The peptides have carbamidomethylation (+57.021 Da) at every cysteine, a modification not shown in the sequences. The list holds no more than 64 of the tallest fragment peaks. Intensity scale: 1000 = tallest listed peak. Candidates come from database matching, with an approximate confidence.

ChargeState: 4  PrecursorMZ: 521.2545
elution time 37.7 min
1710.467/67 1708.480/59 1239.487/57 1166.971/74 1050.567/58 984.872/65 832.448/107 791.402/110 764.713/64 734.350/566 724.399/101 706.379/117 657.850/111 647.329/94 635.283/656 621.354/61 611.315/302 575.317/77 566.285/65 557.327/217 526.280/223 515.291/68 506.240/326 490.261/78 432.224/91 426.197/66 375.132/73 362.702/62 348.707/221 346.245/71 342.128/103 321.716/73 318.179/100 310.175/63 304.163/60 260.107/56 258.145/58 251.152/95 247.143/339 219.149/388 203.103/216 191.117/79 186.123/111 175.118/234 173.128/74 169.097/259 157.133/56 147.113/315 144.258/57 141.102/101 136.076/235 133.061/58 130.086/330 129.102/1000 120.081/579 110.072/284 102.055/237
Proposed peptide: VFANPEDCVAFGKGEN(deam)AKK
Confidence: 0.95
Could also be: none
Chemical formula: C91H140N24O30S; Calculated mass: 2080.9888 Da; Explained intensity: 41%; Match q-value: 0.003; From protein: Microsomal glutathione S-transferase 1 (MGST1, P10620); Position in protein: 43-61; Taxon: Homo sapiens; Neutral mass: 2080.989 Da; Order taken from the database: V1-F2, P5-C8, G12-K13, G14-N16, A17-K18
Peak identities:
1710.467/67 [?] 1708.480/59 [?] 1239.487/57 [?] 1166.971/74 [?] 1050.567/58 [y10] 984.872/65 [?] 832.448/107 [y8] 791.402/110 [?] 764.713/64 [?] 734.350/566 [?] 724.399/101 [?] 706.379/117 [?] 657.850/111 [?] 647.329/94 [y6] 635.283/656 [?] 621.354/61 [?] 611.315/302 [?] 575.317/77 [y11++] 566.285/65 [?] 557.327/217 [?] 526.280/223 [?] 515.291/68 [?] 506.240/326 [?] 490.261/78 [y9++] 432.224/91 [b4] 426.197/66 [?] 375.132/73 [int(DCV)] 362.702/62 [?] 348.707/221 [?] 346.245/71 [y3] 342.128/103 [int(PED)] 321.716/73 [?] 318.179/100 [b3] 310.175/63 [?] 304.163/60 [?] 260.107/56 [?] 258.145/58 [?] 251.152/95 [?] 247.143/339 [b2] 219.149/388 [a2] 203.103/216 [?] 191.117/79 [?] 186.123/111 [?] 175.118/234 [?] 173.128/74 [?] 169.097/259 [?] 157.133/56 [?] 147.113/315 [y1] 144.258/57 [?] 141.102/101 [?] 136.076/235 [?] 133.061/58 [?] 130.086/330 [y1-NH3] 129.102/1000 [y1-H2O] 120.081/579 [imm. F] 110.072/284 [?] 102.055/237 [imm. E]

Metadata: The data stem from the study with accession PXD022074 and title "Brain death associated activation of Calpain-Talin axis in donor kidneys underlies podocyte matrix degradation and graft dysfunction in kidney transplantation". The sample material stems from Homo sapiens. The sample was digested using trypsin. The experiment used Q Exactive HF as its mass spectrometer.